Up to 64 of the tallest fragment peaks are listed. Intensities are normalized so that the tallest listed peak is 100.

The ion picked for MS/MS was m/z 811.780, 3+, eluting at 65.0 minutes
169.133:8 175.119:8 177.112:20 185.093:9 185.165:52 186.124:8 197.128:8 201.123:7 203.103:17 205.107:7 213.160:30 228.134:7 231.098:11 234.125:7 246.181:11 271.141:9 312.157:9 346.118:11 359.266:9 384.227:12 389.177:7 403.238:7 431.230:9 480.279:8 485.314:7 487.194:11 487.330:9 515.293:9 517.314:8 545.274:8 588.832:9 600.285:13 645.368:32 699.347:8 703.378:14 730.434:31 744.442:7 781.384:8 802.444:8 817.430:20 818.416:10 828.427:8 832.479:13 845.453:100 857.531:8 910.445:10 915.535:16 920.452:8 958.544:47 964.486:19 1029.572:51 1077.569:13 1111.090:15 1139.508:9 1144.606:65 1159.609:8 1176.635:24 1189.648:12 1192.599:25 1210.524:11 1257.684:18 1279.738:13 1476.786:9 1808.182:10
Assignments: 246.18 y2, 359.27 y3, 487.33 y4, 730.43 y6, 845.45 y7, 958.54 y8, 1144.61 y10, 1257.68 y11, 1111.09 y20^2+, 213.16 b2, 485.31 b5, 802.44 b8, 915.54 b9, 1029.57 b10, 515.29 b10^2+, 1176.64 b11, 588.83 b11^2+, 645.37 b12^2+, 828.43 y7-17, 1159.61 b11-17, 185.17 a2, 186.12 internal-GK, 201.12 internal-LS, 228.13 internal-IN, 431.23 internal-PGYI, 487.19 internal-N[Deamidated]GWQ, 545.27 internal-PGYIN
Best candidate: VLSGKPGYINFLDALN[Deamidated]GWQLVK [0.98]
Share of listed intensity explained: 60%
Bonds covered: 13 of 21
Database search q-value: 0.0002
Taxon: Anaerostipes caccae
Precursor neutral mass: 2432.318 Da

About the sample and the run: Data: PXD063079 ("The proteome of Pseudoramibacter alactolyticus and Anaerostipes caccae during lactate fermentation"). Species listed for the study: Anaerostipes caccae and Pseudoramibacter alactolyticus. Recorded for this sample: material: cells; time: mid-exponential phase. Digest: trypsin. The peptide ions were fragmented by HCD; the mass spectrometer was Q Exactive.